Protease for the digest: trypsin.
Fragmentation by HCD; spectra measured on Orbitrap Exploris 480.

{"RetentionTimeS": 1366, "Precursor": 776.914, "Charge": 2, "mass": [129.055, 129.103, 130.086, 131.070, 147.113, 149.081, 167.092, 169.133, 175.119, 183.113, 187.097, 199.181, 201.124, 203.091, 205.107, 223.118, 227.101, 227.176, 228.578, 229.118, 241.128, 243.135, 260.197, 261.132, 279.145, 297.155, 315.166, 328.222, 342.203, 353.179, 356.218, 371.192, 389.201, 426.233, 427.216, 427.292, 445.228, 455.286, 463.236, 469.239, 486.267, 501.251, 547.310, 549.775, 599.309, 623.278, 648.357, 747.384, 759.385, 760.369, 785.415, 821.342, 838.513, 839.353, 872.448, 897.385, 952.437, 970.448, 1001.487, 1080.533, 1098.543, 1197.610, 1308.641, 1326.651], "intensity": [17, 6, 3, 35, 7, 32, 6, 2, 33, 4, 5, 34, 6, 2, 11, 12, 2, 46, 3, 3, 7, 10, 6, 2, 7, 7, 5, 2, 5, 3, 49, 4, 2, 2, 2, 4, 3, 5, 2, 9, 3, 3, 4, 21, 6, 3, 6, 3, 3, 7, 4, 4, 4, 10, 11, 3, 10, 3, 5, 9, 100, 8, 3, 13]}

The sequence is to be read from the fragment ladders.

The precursor ion (m/z 776.914, charge 2+) has a neutral mass of 1551.813 Da.

y ions, from the C-terminus, starting at water plus a proton (19.018):
y1 147.113: +128.095 = K
y2 260.197: +113.084 = L/I
y(n) 547.310: +287.113 = possibly T + W (order not shown)
y(n) 648.357: +101.047 = T
y(n) 785.415: +137.058 = H
y(n) 872.448: +87.033 = S
y(n) 1001.487: +129.039 = E
y(n) 1098.543: +97.056 = P
y(n) 1197.610: +99.067 = V
y(n) 1326.651: +129.041 = E
What is left from the last y ion to MH+: 226.17 = maybe L/I + L/I

b ladder as read from the N-terminus, with a proton (1.007) as the base:
b2 227.176: +226.169 = maybe L/I + L/I
b3 356.218: +129.042 = E
b4 455.286: +99.068 = V

So far the sequence reads <226.169>EVPESHT<287.113>LK, with masses in place of the unread parts. Leu and Ile weigh the same, so both are written L.

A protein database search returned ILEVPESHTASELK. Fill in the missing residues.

IL weighs 226.168, for the gap of 226.169.
ASE weighs 287.112, for the gap of 287.113.
Peptide mass: 1551.814 Da (calculated).

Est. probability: 99%
Assigned peaks: y1 +K = 147.113 | y2 +L = 260.197 | y5 +ASE = 547.310 | y6 +T = 648.357 | y7 +H = 785.415 | y8 +S = 872.448 | y9 +E = 1001.487 | y9^2+ = 501.251 | y10 +P = 1098.543 | y10^2+ = 549.775 | y11 +V = 1197.610 | y11^2+ = 599.309 | y12 +E = 1326.651 | b2 +IL = 227.176 | b3 +E = 356.218 | b4 +V = 455.286 | y1-H2O = 129.103 | y1-NH3 = 130.086 | y10-H2O = 1080.533 | y12-H2O = 1308.641 | a2 = 199.181 | a3 = 328.222 | a4 = 427.292 | internal EV-CO = 201.124 | internal PE = 227.101 | internal EV = 229.118 | internal LE = 243.135 | internal LEV = 342.203 | internal PESHTA = 623.278